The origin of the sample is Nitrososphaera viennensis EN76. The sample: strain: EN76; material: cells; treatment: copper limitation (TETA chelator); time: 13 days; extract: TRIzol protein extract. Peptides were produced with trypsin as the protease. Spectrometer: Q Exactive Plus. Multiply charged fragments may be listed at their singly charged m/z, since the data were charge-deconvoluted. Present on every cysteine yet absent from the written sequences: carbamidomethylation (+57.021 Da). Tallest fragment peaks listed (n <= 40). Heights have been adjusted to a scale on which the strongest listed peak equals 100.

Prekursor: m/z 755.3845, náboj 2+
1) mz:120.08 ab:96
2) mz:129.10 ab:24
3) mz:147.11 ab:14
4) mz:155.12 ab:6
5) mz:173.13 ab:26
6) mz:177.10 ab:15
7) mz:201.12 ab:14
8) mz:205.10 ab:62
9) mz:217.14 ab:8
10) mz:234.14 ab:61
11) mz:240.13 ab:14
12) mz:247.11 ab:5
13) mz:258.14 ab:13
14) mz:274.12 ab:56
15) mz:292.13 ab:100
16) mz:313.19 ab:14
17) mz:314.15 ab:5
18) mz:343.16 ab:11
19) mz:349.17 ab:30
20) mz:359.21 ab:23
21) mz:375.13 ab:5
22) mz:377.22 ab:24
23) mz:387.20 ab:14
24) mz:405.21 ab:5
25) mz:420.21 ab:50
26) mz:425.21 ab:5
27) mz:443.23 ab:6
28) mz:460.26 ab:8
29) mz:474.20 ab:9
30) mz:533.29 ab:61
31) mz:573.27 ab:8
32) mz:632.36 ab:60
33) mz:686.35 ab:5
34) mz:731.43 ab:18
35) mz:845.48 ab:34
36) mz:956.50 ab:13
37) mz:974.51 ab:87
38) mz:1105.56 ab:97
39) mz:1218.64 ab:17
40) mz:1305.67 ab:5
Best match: FGSLMENVVLADSK
ID confidence: secure, 99%
Other candidates: -
Calculated monoisotopic mass: 1508.7545 Da; Mass error: -0.0 ppm; Matched intensity: 93%; Bond coverage: 12 of 13; Protein match: Phosphoenolpyruvate carboxykinase (ATP) (pckA, A0A060HP76); Residues: 287-300; Species: Nitrososphaera viennensis; Observed mass: 1508.754 Da; Stretches of unproven order: F1-G2
Peaks accounted for: 120.08 = immonium F | 129.10 = y1-H2O | 147.11 = y1 | 173.13 = int(SL-CO) | 177.10 = a2 | 201.12 = int(SL) | 205.10 = b2 | 234.14 = y2 | 240.13 = int(GSL-H2O) | 258.14 = int(GSL) | 274.12 = b3-H2O | 292.13 = b3 | 313.19 = int(NVV) | 343.16 = int(ENV) | 349.17 = y3 | 375.13 = int(MEN) | 377.22 = a4 | 387.20 = b4-H2O | 405.21 = b4 | 420.21 = y4 | 474.20 = int(MENV) | 533.29 = y5 | 632.36 = y6 | 731.43 = y7 | 845.48 = y8 | 956.50 = y9-H2O | 974.51 = y9 | 1105.56 = y10 | 1218.64 = y11 | 1305.67 = y12